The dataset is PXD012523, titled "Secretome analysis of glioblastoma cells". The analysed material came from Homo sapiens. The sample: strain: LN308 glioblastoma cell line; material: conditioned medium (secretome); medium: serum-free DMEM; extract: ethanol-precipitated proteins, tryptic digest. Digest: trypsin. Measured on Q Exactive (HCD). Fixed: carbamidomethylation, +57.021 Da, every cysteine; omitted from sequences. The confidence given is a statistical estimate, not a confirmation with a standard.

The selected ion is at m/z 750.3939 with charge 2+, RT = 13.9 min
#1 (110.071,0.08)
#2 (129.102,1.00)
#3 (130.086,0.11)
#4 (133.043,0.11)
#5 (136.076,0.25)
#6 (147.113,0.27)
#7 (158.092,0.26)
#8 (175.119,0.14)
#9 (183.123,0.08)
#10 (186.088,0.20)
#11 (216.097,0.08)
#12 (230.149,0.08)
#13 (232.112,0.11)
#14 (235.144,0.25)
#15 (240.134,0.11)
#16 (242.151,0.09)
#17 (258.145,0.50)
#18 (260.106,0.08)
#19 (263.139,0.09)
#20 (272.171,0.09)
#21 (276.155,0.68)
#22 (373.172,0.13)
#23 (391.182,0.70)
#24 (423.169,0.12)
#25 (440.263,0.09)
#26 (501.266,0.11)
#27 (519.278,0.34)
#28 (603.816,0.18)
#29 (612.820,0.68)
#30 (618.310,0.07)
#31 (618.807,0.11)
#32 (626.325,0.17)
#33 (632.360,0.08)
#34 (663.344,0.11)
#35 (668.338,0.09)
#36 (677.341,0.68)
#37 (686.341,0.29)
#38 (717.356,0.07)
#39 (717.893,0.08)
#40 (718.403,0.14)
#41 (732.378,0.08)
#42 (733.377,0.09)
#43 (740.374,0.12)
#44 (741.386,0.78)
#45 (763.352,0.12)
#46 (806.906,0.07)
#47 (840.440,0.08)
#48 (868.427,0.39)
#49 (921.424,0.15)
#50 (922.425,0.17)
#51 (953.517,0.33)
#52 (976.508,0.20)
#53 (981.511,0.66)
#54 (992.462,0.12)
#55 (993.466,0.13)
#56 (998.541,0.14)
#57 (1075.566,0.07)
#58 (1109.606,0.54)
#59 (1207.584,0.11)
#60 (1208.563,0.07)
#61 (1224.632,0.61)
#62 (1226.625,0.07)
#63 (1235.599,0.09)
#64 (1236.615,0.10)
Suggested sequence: [+26.0157]-RGSIGENQIKDEK (likely)
Observed mass: 1498.773 Da
Peak assignments: 147.11: y1; 276.16: y2; 391.18: y3; 519.28: y4; 632.36: y5; 183.12: b1; 440.26: b4; 626.33: b6; 740.37: b7; 868.43: b8; 981.51: b9; 1109.61: b10; 1224.63: b11; 612.82: b11(2+); 677.34: b12(2+); 129.10: y1-18; 130.09: y1-17; 258.15: y2-18; 373.17: y3-18; 501.27: y4-18; 603.82: b11-18(2+); 668.34: b12-18(2+); 953.52: a9; 741.39: precursor-18(2+); 242.15: int QI